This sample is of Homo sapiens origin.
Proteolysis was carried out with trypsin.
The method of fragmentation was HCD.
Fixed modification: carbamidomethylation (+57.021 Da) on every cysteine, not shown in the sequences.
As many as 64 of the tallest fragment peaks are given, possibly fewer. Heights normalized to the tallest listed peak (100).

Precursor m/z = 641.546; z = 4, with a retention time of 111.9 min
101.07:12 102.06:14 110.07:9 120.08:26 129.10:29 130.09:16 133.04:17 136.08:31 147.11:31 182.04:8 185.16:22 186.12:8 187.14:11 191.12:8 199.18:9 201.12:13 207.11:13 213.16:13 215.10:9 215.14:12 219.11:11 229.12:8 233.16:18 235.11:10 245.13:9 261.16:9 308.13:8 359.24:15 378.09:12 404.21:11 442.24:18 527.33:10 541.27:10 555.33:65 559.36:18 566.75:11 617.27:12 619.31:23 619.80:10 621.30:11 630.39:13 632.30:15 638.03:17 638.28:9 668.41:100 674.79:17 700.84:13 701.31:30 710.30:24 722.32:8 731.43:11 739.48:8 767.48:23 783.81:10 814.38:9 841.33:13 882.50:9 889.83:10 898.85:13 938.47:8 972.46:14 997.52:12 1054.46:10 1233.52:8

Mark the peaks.
110.07 imm(H); 129.10 y1-18; 130.09 y1-17; 133.04 imm(C(cam)); 147.11 y1; 185.16 int. LV-28; 187.14 int. TI-28; 213.16 int. LV; 215.10 int. VD; 215.14 int. TI; 378.09 int. DDM[+15.9949]; 404.21 y4; 442.24 b4; 527.33 a5; 541.27 y5; 555.33 b5; 566.75 y10^2; 617.27 y11^2; 668.41 b6; 674.79 y12^2; 701.31 y6; 710.30 y13^2; 739.48 a7; 767.48 b7; 783.81 y14^2; 814.38 y7; 841.33 y15^2; 882.50 b8; 889.83 y16-18^2; 898.85 y16^2; 972.46 y9; 997.52 b9; 1233.52 y11

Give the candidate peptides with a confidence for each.
DRVAILVDDM[+15.9949]ADTCGTICHAADK [0.99]

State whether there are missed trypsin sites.
1, C-terminal to R2.

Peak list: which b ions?
b4, b5, b6, b7, b8 and b9.

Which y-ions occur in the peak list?
y1, y4, y5, y6, y7, y9, y10, y11, y12, y13, y14, y15 and y16.

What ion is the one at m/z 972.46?
m/z 972.46 represents y9, namely the last 9 residues (GTICHAADK), charge 1+.